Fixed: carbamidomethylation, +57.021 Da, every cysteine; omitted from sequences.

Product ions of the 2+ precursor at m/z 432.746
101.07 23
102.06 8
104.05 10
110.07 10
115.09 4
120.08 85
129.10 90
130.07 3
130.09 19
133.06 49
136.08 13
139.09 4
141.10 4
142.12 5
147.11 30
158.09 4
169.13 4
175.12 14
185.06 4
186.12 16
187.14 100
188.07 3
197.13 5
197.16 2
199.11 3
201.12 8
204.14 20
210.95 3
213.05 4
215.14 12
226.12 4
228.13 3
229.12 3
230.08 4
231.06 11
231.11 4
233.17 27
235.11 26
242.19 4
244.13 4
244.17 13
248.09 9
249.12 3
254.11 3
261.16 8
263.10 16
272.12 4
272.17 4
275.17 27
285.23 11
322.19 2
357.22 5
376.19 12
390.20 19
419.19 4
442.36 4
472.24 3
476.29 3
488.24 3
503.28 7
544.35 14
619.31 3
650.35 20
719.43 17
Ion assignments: y1 +K = 147.11, y2 +G = 204.14, y3 +A = 275.17, y4 +D = 390.20, y5 +I = 503.28, y6 +F = 650.35, b2 +TL = 215.14, y1-H2O = 129.10, y1-NH3 = 130.09, y2-H2O = 186.12, b2-H2O = 197.13, a2 = 187.14, int FID = 376.19, imm(F) = 120.08
Sequence: TLFIDAGK 99%
Molecular formula: C40H65N9O12
Theoretical neutral mass: 863.4753 Da
Cleavages seen: 6 of 7
Measured neutral mass: 863.477 Da
Order not fixed by the main ion series: T1-L2

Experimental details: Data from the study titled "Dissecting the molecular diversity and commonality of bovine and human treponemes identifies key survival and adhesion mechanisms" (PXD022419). Sample conditions: material: cell pellet. Digestion protease: trypsin. The measurements were made on Q Exactive.